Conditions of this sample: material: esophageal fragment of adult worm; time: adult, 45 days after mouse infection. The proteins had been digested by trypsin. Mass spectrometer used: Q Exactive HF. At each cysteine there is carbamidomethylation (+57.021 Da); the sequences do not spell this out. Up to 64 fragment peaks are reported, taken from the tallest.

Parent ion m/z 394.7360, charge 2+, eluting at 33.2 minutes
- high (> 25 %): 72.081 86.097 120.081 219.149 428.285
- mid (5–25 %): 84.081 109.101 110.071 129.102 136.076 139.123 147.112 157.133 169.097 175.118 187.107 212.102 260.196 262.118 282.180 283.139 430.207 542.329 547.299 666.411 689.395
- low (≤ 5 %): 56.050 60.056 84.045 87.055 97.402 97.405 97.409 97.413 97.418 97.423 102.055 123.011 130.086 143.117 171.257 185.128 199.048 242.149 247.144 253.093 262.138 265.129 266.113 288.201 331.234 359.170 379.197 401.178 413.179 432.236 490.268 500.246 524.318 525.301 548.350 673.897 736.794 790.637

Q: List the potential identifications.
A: VFNPAIK, probability 99%

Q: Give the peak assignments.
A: imm V 72.08 | imm K-NH3 84.08 | imm L/I 86.10 | imm N 87.06 | imm F 120.08 | y1-H2O 129.10 | y1-NH3 130.09 | y1 147.11 | int(AI-CO) 157.13 | int(PA) 169.10 | int(AI) 185.13 | int(NP) 212.10 | a2 219.15 | b2 247.14 | y2 260.20 | int(FN) 262.12 | int(PAI) 282.18 | int(NPA) 283.14 | y3 331.23 | int(FNP) 359.17 | y4 428.29 | int(FNPA) 430.21 | y5-NH3 525.30 | y5 542.33 | y6 689.40